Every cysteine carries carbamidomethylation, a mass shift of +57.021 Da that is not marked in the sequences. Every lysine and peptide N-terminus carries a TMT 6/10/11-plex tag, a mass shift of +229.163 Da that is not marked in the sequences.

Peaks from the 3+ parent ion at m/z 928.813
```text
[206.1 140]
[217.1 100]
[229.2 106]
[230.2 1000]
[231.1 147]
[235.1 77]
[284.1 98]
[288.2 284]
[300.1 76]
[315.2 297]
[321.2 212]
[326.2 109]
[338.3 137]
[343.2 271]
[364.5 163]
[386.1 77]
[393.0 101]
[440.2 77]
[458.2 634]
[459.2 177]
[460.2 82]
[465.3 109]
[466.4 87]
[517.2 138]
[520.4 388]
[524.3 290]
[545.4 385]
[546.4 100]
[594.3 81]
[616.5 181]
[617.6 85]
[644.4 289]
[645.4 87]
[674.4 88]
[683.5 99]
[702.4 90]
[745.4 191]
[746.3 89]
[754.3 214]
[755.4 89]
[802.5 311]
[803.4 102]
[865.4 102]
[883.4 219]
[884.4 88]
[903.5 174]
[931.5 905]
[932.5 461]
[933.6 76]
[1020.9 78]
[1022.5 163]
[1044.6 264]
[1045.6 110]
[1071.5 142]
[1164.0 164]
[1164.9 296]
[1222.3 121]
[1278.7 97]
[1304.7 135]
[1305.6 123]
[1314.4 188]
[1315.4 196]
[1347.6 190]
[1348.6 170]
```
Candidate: IDSVTGEIFSAAPLDRETESVYR 0.99
Mods: only the fixed ones
Theoretical neutral mass: 2783.4180 Da
Cleavages seen: 14 of 22
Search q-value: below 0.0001
From protein: Cadherin-17 (Cdh17, Q9R100)
Protein positions: 611-633
Species: Mus musculus
Observed mass: 2783.417 Da
Labelled peaks: b7 = 931.5, b2 = 458.2, b7 13C = 932.5, y8++ = 520.4, b3 = 545.4, b6 = 802.5, a1 = 315.2, y4 = 524.3, b4 = 644.4, b1 = 343.2, b8 = 1044.6, y7 = 883.4, y6 = 754.3, b5 = 745.4, y11-NH3 = 1347.6, b2 13C = 459.2, a7 = 903.5, y11-NH3 13C = 1348.6, y21++ = 1164.0, y8-NH3 = 1022.5, y2 = 338.3, b8 13C = 1045.6, y7-H2O = 865.4, b6 13C = 803.4, b3 13C = 546.4, b10 = 1278.7, y6 13C = 755.4, b5 13C = 746.3, y7 13C = 884.4, b4 13C = 645.4, y18++ = 1020.9, b2-H2O = 440.2

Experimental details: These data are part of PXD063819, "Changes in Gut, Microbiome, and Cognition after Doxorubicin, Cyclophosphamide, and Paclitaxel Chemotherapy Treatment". The sample was obtained from Mus musculus. Proteins were subjected to digestion with trypsin. Measured on Orbitrap Eclipse. Fragment tolerance: 0.5 m/z.